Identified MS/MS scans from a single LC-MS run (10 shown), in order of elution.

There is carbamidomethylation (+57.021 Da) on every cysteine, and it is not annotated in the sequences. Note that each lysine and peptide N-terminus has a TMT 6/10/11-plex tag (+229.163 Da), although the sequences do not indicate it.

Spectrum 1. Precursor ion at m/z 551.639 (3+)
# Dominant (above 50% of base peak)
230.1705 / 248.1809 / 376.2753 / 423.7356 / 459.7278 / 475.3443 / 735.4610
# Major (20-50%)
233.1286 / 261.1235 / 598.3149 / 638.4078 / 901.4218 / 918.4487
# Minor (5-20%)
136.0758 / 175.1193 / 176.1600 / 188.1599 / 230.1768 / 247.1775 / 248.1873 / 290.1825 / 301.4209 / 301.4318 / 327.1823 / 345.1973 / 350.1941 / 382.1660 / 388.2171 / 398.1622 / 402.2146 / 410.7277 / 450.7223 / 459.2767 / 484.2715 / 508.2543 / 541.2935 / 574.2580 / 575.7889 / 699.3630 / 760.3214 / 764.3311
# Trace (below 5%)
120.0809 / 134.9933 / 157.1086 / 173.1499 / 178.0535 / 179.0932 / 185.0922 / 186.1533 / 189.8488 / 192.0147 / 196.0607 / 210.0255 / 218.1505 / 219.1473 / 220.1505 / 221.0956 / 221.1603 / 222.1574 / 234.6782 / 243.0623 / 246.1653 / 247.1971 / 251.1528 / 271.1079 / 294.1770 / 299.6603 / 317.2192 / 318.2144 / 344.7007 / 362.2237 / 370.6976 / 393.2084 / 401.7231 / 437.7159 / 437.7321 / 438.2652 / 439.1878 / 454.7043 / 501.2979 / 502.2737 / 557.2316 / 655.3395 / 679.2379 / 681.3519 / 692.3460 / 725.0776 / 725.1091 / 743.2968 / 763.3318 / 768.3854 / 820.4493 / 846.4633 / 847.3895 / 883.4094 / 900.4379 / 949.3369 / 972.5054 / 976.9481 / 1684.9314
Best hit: DRGGTSDPYVK
Confidence: almost certain
Observed mass: 1651.895 Da; Residues whose order the peaks leave open: G3-S6
What each peak is: 136.0758 = Imm-Y | 230.1705 = cleaved tag | 233.1286 = int PY-CO | 251.1528 = b2++ | 261.1235 = int PY | 299.6603 = b4-NH3++ | 345.1973 = b1+ | 376.2753 = y1+ | 393.2084 = b6-H2O++ | 402.2146 = b6++ | 450.7223 = b7-H2O++ | 459.7278 = b7++ | 475.3443 = y2+ | 484.2715 = b2-NH3+ | 501.2979 = b2+ | 508.2543 = b8++ | 541.2935 = b3-NH3+ | 598.3149 = b4-NH3+ | 638.4078 = y3+ | 699.3630 = b5-NH3+ | 735.4610 = y4+ | 900.4379 = b7-H2O+ | 901.4218 = b7-NH3+ | 918.4487 = b7+

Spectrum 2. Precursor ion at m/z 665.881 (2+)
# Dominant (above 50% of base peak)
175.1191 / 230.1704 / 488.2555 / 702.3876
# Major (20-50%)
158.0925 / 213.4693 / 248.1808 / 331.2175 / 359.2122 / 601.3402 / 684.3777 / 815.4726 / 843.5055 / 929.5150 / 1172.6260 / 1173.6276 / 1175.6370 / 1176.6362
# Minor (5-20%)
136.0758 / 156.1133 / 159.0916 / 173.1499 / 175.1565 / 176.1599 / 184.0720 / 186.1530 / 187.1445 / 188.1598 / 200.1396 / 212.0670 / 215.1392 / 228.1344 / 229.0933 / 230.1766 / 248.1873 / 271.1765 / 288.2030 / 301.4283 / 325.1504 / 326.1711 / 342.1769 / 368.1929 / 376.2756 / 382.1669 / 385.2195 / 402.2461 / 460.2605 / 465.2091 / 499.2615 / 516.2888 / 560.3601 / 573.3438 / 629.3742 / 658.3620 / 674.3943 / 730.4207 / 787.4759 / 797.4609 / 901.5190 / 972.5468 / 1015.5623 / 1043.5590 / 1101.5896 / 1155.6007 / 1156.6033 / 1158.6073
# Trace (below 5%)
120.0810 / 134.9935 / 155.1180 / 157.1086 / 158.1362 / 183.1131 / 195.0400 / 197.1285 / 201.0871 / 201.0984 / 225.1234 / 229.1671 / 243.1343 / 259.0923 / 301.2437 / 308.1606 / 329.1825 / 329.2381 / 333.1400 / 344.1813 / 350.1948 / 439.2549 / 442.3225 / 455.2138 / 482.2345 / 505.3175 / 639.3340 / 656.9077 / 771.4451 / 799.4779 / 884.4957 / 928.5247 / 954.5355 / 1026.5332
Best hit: EELTLNNIR
Confidence: almost certain
Observed mass: 1329.747 Da; Residues whose order the peaks leave open: none
What each peak is: 157.1086 = y1-H2O+ | 158.0925 = y1-NH3+ | 175.1191 = y1+ | 187.1445 = int LT-CO | 197.1285 = int LT-H2O | 200.1396 = int LN-CO | 201.0984 = int NN-CO | 215.1392 = int LT | 225.1234 = int EL-H2O | 228.1344 = int LN | 229.0933 = int NN | 230.1704 = cleaved tag | 243.1343 = int EL | 271.1765 = y2-NH3+ | 288.2030 = y2+ | 326.1711 = int ELT-H2O | 329.1825 = int TLN | 331.2175 = a1+ | 342.1769 = int LNN | 344.1813 = int ELT | 359.2122 = b1+ | 385.2195 = y3-NH3+ | 402.2461 = y3+ | 460.2605 = a2+ | 488.2555 = b2+ | 499.2615 = y4-NH3+ | 516.2888 = y4+ | 573.3438 = a3+ | 601.3402 = b3+ | 629.3742 = y5+ | 674.3943 = a4+ | 684.3777 = b4-H2O+ | 702.3876 = b4+ | 730.4207 = y6+ | 787.4759 = a5+ | 797.4609 = b5-H2O+ | 815.4726 = b5+ | 843.5055 = y7+ | 901.5190 = a6+ | 929.5150 = b6+ | 954.5355 = y8-H2O+ | 972.5468 = y8+ | 1015.5623 = a7+ | 1026.5332 = b7-NH3+ | 1043.5590 = b7+

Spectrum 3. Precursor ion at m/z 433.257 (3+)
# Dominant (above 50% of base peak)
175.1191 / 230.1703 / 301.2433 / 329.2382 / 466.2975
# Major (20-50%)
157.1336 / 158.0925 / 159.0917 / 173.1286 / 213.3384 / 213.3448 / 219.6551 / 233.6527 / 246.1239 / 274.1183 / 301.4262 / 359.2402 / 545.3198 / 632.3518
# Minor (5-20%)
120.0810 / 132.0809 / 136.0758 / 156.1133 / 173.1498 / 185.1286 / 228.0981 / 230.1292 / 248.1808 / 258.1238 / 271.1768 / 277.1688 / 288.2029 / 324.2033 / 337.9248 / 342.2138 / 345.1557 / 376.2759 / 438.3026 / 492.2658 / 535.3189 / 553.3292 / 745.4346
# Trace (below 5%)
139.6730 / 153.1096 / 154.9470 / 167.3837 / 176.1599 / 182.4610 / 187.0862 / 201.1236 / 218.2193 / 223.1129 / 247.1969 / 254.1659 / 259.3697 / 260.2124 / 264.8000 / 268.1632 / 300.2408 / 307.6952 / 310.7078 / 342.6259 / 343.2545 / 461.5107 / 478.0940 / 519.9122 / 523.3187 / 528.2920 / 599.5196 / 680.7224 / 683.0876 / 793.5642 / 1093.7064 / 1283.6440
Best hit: VHSLSWALR
Confidence: almost certain
Observed mass: 1296.749 Da; Residues whose order the peaks leave open: none
What each peak is: 157.1336 = int AL-CO | 158.0925 = y1-NH3+ | 159.0917 = Imm-W | 173.1286 = int SL-CO | 175.1191 = y1+ | 185.1286 = int AL | 201.1236 = int SL | 230.1292 = int WA-CO | 230.1703 = cleaved tag | 233.6527 = b2++ | 246.1239 = int SW-CO | 258.1238 = int WA | 268.1632 = b3-H2O++ | 271.1768 = y2-NH3+ | 274.1183 = int SW | 277.1688 = b3++ | 288.2029 = y2+ | 301.2433 = a1+ | 329.2382 = b1+ | 342.2138 = y3-NH3+ | 345.1557 = int SWA | 359.2402 = y3+ | 438.3026 = a2+ | 466.2975 = b2+ | 528.2920 = y4-NH3+ | 535.3189 = b3-H2O+ | 545.3198 = y4+ | 553.3292 = b3+ | 632.3518 = y5+ | 745.4346 = y6+

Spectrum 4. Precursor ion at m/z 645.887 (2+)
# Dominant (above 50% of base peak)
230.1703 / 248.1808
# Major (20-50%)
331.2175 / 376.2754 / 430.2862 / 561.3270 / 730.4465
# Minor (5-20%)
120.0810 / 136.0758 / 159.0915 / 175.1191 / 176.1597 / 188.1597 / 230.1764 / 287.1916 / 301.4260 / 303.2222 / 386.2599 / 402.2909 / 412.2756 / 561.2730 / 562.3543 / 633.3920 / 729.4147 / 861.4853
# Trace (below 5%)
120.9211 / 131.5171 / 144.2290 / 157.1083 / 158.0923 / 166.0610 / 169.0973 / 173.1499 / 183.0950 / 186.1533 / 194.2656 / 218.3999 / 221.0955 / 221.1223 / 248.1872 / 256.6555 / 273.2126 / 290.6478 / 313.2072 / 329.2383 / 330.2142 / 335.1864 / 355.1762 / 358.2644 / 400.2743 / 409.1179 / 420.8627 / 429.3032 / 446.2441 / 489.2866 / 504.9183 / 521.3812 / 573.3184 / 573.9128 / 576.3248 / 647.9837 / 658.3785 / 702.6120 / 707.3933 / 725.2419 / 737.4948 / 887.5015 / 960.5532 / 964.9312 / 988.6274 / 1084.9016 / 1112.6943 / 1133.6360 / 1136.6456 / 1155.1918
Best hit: TVMPAWK
Confidence: almost certain
Observed mass: 1289.759 Da; Residues whose order the peaks leave open: none
What each peak is: 159.0915 = Imm-W | 169.0973 = int PA | 230.1703 = cleaved tag | 303.2222 = a1+ | 331.2175 = b1+ | 355.1762 = int PAW | 358.2644 = y1-H2O+ | 376.2754 = y1+ | 402.2909 = a2+ | 412.2756 = b2-H2O+ | 430.2862 = b2+ | 561.3270 = b3+ | 562.3543 = y2+ | 633.3920 = y3+ | 658.3785 = b4+ | 729.4147 = b5+ | 730.4465 = y4+ | 861.4853 = y5+ | 960.5532 = y6+

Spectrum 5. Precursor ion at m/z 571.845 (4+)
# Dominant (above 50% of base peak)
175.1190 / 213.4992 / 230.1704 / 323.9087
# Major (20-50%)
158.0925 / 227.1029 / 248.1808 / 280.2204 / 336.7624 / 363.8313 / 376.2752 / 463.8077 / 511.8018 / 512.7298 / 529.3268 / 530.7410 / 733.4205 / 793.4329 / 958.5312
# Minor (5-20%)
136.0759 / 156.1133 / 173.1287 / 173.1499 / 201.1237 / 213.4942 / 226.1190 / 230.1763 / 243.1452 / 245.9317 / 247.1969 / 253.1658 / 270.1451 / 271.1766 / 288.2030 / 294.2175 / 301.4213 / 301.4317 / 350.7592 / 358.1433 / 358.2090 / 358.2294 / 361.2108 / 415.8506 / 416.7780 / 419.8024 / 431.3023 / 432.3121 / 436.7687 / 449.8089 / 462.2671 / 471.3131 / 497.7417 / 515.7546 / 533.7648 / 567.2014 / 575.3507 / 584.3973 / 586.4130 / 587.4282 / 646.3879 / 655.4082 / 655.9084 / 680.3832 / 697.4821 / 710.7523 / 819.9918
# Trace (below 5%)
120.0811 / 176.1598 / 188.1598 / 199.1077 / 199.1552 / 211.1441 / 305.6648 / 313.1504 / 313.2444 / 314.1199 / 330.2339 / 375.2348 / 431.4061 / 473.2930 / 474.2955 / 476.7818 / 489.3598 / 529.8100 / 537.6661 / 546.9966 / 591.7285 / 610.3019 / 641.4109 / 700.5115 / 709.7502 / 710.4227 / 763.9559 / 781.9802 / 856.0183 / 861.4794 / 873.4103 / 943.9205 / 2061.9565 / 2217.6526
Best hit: KLPEMIRPQSAISSLR
Confidence: almost certain
Observed mass: 2283.351 Da; Residues whose order the peaks leave open: P3-E4, I6-R7
What each peak is: 158.0925 = y1-NH3+ | 175.1190 = y1+ | 230.1704 = cleaved tag | 271.1766 = y2-NH3+ | 288.2030 = y2+ | 294.2175 = b1++ | 313.1504 = int PQS | 350.7592 = b2++ | 358.1433 = int PEM | 358.2090 = y3-NH3+ | 375.2348 = y3+ | 462.2671 = y4+ | 463.8077 = b4++ | 529.3268 = b5++ | 546.9966 = b10+++ | 575.3507 = y5+ | 587.4282 = b1+ | 646.3879 = y6+ | 655.4082 = b7-NH3++ | 655.9084 = b7-NH3++ 13C | 700.5115 = b2+ | 733.4205 = y7+ | 819.9918 = b10++ | 861.4794 = y8+ | 958.5312 = y9+

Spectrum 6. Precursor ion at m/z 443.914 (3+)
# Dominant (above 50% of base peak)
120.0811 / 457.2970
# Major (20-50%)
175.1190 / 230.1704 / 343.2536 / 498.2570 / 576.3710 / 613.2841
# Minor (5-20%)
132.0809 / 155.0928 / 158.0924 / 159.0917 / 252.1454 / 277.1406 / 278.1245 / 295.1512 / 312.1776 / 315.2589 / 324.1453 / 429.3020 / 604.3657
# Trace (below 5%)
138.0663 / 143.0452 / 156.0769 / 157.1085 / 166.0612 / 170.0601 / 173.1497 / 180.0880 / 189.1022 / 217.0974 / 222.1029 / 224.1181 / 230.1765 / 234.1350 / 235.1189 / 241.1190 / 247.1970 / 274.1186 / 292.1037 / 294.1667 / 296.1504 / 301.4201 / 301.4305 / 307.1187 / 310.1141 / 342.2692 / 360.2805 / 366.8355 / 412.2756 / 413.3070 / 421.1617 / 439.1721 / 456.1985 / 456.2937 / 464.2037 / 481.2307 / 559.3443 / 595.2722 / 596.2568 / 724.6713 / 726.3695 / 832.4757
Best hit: LNFIDWHR
Confidence: almost certain
Observed mass: 1328.720 Da; Residues whose order the peaks leave open: none
What each peak is: 120.0811 = Imm-F | 157.1085 = y1-H2O+ | 158.0924 = y1-NH3+ | 159.0917 = Imm-W | 175.1190 = y1+ | 230.1704 = cleaved tag | 241.1190 = y3-NH3++ | 294.1667 = y2-H2O+ | 295.1512 = y2-NH3+ | 296.1504 = int WH-CO | 312.1776 = y2+ | 315.2589 = a1+ | 324.1453 = int WH | 343.2536 = b1+ | 429.3020 = a2+ | 439.1721 = int DWH | 457.2970 = b2+ | 481.2307 = y3-NH3+ | 498.2570 = y3+ | 576.3710 = a3+ | 595.2722 = y4-H2O+ | 596.2568 = y4-NH3+ | 604.3657 = b3+ | 613.2841 = y4+ | 726.3695 = y5+ | 832.4757 = b5+

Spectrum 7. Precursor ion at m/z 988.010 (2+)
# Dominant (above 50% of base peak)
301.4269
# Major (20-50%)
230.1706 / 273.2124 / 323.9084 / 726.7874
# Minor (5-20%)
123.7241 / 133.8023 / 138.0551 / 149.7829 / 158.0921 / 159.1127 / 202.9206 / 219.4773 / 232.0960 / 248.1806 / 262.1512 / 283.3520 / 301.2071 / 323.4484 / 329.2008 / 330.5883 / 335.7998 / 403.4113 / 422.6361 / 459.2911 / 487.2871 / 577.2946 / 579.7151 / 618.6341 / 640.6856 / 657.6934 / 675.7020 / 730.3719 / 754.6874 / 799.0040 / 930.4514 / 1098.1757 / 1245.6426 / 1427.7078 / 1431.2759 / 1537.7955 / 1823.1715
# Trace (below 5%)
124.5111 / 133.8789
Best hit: AWQDAEVQAVASVESR
Confidence: highly likely
Observed mass: 1974.005 Da; Residues whose order the peaks leave open: Q3-D4, A5-E6, V7-A11, S12-E14, S15-R16
What each peak is: 158.0921 = y1-NH3+ | 230.1706 = cleaved tag | 262.1512 = y2+ | 273.2124 = a1+ | 301.2071 = b1+ | 459.2911 = a2+ | 487.2871 = b2+ | 577.2946 = y5+ | 730.3719 = b4+ | 930.4514 = b6+ | 1245.6426 = y12+

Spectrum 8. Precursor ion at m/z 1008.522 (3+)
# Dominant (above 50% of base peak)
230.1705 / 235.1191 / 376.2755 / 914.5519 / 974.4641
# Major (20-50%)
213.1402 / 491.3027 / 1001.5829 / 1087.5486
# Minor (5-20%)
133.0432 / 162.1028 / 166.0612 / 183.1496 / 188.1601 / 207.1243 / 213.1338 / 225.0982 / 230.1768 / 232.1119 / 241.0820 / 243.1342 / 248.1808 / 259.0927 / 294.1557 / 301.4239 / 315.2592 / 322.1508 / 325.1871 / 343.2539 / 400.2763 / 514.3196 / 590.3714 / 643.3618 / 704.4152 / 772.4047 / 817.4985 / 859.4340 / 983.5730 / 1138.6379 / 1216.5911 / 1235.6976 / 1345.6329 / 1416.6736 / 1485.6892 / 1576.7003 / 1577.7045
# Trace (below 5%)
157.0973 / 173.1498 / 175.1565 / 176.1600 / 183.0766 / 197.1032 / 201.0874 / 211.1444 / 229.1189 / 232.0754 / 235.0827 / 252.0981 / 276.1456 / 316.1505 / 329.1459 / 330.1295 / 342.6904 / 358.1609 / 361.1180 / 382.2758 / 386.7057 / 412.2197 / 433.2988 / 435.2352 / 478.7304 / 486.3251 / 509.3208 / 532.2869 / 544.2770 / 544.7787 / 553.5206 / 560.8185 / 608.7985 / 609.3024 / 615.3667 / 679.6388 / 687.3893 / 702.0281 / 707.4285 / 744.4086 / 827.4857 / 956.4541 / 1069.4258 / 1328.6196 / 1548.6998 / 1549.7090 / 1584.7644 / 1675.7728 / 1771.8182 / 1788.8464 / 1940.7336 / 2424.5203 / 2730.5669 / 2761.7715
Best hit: IGNEESDLEEACVLPHSPINVDK
Confidence: almost certain
Observed mass: 3022.544 Da; Residues whose order the peaks leave open: none
What each peak is: 133.0432 = Imm-C(cam) | 183.0766 = int EA-H2O | 183.1496 = int LP-CO | 197.1032 = int HS-CO | 201.0874 = int EA | 207.1243 = int PH-CO | 211.1444 = int LP | 225.0982 = int HS | 229.1189 = int DL | 230.1705 = cleaved tag | 232.0754 = int AC | 235.1191 = int PH | 241.0820 = int EE-H2O | 243.1342 = int LE | 259.0927 = int EE | 315.2592 = a1+ | 316.1505 = int SDL | 322.1508 = int PHS | 325.1871 = int PIN | 329.1459 = int NVD | 330.1295 = int EEA | 343.2539 = b1+ | 358.1609 = int DLE | 361.1180 = int EAC | 376.2755 = y1+ | 400.2763 = b2+ | 412.2197 = int SPIN | 435.2352 = int LPHS | 486.3251 = a3+ | 491.3027 = y2+ | 514.3196 = b3+ | 532.2869 = int PHSPI | 560.8185 = y8-H2O++ | 590.3714 = y3+ | 615.3667 = a4+ | 643.3618 = b4+ | 687.3893 = y4-NH3+ | 704.4152 = y4+ | 744.4086 = a5+ | 772.4047 = b5+ | 817.4985 = y5+ | 859.4340 = b6+ | 914.5519 = y6+ | 956.4541 = b7-H2O+ | 974.4641 = b7+ | 983.5730 = y7-H2O+ | 1001.5829 = y7+ | 1087.5486 = b8+ | 1138.6379 = y8+ | 1216.5911 = b9+ | 1235.6976 = y9+ | 1345.6329 = b10+ | 1416.6736 = b11+ | 1548.6998 = a12+ | 1549.7090 = a12+ 13C | 1576.7003 = b12+ | 1577.7045 = b12+ 13C | 1675.7728 = b13+ | 1771.8182 = b14-NH3+ | 1788.8464 = b14+

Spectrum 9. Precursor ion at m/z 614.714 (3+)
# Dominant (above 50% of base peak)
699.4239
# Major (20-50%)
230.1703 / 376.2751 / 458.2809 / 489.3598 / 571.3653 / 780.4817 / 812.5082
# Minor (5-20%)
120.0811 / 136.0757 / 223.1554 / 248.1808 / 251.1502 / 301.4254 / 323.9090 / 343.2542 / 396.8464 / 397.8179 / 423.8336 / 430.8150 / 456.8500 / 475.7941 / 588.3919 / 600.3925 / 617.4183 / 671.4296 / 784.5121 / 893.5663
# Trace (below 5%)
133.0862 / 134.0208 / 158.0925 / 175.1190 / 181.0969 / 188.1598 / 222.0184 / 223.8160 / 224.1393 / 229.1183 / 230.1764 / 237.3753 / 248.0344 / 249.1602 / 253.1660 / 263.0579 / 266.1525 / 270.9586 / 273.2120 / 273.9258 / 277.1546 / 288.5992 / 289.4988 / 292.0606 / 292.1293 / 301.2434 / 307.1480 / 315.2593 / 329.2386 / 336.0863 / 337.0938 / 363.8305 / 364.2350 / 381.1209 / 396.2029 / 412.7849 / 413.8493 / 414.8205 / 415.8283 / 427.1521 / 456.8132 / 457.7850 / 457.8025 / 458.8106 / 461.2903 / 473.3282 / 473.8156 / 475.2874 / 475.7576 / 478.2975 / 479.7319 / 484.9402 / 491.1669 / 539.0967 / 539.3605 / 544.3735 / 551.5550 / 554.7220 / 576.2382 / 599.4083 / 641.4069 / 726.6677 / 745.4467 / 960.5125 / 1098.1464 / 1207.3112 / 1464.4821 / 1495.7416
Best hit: LDLQLHIYQLK
Confidence: almost certain
Observed mass: 1841.120 Da; Residues whose order the peaks leave open: none
What each peak is: 136.0757 = Imm-Y | 223.1554 = int LH-CO | 229.1183 = int DL | 230.1703 = cleaved tag | 249.1602 = int IY-CO | 251.1502 = int LH | 277.1546 = int IY | 292.1293 = int YQ | 315.2593 = a1+ | 343.2542 = b1+ | 364.2350 = int LHI | 376.2751 = y1+ | 458.2809 = b2+ | 475.2874 = b6++ | 489.3598 = y2+ | 571.3653 = b3+ | 599.4083 = y3-H2O+ | 600.3925 = y3-NH3+ | 617.4183 = y3+ | 671.4296 = a4+ | 699.4239 = b4+ | 780.4817 = y4+ | 784.5121 = a5+ | 812.5082 = b5+ | 893.5663 = y5+

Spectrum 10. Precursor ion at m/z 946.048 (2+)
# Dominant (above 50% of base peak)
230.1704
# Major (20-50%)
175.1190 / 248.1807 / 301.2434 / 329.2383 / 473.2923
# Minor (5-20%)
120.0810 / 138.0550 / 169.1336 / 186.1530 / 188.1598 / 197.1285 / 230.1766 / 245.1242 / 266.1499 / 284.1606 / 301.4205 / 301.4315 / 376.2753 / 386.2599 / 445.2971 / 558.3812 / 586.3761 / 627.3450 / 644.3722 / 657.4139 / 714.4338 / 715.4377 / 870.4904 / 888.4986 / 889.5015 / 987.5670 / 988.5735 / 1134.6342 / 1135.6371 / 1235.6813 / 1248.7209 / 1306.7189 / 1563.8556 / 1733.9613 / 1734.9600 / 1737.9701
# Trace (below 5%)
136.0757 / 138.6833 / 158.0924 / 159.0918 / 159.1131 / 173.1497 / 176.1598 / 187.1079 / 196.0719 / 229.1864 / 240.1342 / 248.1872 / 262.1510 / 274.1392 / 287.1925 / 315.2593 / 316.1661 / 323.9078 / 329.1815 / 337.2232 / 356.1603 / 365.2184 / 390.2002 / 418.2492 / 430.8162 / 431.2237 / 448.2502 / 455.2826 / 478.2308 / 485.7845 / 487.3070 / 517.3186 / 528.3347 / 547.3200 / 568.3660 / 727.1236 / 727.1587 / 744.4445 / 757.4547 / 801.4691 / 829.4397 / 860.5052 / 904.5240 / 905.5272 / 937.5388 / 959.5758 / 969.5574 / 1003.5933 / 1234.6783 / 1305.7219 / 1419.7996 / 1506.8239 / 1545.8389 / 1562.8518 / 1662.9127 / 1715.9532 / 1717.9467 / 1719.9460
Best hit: VGSLAGSSVFLPVSVSR
Confidence: almost certain
Observed mass: 1890.081 Da; Residues whose order the peaks leave open: S14-V15
What each peak is: 120.0810 = Imm-F | 158.0924 = y1-NH3+ | 175.1190 = y1+ | 230.1704 = cleaved tag | 245.1242 = y2-NH3+ | 262.1510 = y2+ | 266.1499 = int PVS-H2O | 274.1392 = int SSV | 284.1606 = int PVS | 301.2434 = a1+ | 329.1815 = int GSLA | 329.2383 = b1+ | 386.2599 = b2+ | 431.2237 = y4-NH3+ | 445.2971 = a3+ | 448.2502 = y4+ | 455.2826 = b3-H2O+ | 473.2923 = b3+ | 547.3200 = y5+ | 558.3812 = a4+ | 568.3660 = b4-H2O+ | 586.3761 = b4+ | 627.3450 = y6-NH3+ | 644.3722 = y6+ | 657.4139 = b5+ | 714.4338 = b6+ | 757.4547 = y7+ | 801.4691 = b7+ | 860.5052 = a8+ | 870.4904 = b8-H2O+ | 888.4986 = b8+ | 889.5015 = b8+ 13C | 904.5240 = y8+ | 937.5388 = precursor-NH3++ | 959.5758 = a9+ | 969.5574 = b9-H2O+ | 987.5670 = b9+ | 988.5735 = b9+ 13C | 1003.5933 = y9+ | 1134.6342 = b10+ | 1234.6783 = y12+ | 1305.7219 = y13+ | 1545.8389 = y16-NH3+ | 1562.8518 = y16+

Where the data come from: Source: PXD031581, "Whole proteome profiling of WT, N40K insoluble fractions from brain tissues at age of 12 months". The material is from Mus musculus. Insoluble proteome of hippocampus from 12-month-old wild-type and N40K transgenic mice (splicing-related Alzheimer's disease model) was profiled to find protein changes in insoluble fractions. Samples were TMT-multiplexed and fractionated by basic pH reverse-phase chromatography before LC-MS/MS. Sample conditions: run type: fraction series; material: hippocampus; time: 12 months of age; extract: RIPA-insoluble fraction (8 M urea, 2% SDS); tmt mix: wild type and N40K transgenic; fraction: 32. Enzyme used for proteolysis: trypsin. Measured on Q Exactive HF (HCD).